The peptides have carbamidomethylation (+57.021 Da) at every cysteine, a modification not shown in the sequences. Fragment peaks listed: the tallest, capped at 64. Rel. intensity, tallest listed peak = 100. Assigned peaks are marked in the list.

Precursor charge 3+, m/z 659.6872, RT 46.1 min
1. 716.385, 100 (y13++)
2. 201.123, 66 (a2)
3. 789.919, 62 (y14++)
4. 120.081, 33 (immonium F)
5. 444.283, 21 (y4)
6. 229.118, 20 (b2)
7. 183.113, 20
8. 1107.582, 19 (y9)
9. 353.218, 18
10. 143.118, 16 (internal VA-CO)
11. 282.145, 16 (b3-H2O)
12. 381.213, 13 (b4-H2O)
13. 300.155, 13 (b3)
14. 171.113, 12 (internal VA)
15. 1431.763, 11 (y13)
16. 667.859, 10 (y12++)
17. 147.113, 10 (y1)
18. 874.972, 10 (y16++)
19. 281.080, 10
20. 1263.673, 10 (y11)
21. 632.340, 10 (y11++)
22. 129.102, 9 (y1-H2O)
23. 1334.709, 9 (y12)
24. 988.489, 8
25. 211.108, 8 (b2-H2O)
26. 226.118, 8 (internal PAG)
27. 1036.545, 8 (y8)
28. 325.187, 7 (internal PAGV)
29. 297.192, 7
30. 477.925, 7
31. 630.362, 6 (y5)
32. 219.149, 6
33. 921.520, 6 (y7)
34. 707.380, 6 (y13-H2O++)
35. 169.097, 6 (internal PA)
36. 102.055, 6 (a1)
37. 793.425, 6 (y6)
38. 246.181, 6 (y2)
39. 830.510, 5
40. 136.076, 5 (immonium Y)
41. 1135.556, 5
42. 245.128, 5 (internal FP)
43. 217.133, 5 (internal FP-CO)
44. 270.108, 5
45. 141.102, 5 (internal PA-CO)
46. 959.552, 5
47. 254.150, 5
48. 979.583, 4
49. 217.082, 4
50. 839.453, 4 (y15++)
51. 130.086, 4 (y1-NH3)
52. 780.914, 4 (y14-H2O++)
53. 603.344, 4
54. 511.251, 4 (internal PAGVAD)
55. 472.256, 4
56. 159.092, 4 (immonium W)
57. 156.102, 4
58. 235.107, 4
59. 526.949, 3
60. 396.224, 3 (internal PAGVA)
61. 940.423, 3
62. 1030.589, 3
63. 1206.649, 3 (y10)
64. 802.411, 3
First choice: EVAVFPAGVADKYWPTVK
Confidence: 99%
Modifications: none
Intensity explained: 81%
Cleavages seen: 15 of 17
Measured neutral mass: 1976.040 Da

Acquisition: Digested with trypsin. Spectra from Orbitrap Exploris 480, fragmentation method HCD.